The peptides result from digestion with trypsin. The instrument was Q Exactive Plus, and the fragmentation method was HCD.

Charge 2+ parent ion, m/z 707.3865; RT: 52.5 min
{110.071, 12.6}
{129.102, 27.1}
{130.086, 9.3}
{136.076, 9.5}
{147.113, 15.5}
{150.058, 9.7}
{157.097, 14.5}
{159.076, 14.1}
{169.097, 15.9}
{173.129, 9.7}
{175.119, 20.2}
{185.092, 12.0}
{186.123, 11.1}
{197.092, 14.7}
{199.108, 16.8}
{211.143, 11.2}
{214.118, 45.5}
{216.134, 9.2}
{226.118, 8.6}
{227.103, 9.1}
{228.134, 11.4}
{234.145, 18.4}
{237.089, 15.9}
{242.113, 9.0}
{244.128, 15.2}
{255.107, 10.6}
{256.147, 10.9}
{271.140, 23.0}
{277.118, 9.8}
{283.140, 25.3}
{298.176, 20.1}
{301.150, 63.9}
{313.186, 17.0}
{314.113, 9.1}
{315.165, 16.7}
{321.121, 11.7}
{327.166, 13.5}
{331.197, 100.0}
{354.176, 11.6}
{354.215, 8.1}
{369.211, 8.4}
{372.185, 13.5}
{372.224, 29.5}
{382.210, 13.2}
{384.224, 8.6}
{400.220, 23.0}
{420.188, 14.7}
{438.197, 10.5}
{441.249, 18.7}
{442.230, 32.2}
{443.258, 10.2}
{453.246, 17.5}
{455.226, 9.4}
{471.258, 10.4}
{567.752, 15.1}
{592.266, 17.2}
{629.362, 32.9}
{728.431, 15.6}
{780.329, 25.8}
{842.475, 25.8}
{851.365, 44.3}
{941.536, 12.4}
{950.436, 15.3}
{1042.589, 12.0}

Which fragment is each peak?
y1-H2O+ at 129.102, y1-NH3+ at 130.086, y1+ at 147.113, a2+ at 186.123, b2-NH3+ at 197.092, b2+ at 214.118, y2-H2O+ at 216.134, y2+ at 234.145, b3+ at 271.140, y3-H2O+ at 313.186, internal-TVN at 315.165, y3+ at 331.197, b4-H2O+ at 354.176, b4+ at 372.185, internal-NVGI at 384.224, y4-H2O+ at 441.249, y4-NH3+ at 442.230, b5-H2O+ at 455.226, y6+ at 629.362, y7+ at 728.431, y8+ at 842.475, y9+ at 941.536, y10+ at 1042.589

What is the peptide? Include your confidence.
VNGTTVNVGIQPSK
Conf.: 99%

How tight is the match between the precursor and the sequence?
We calculate m/z 707.3884, so the error is -2.8 ppm.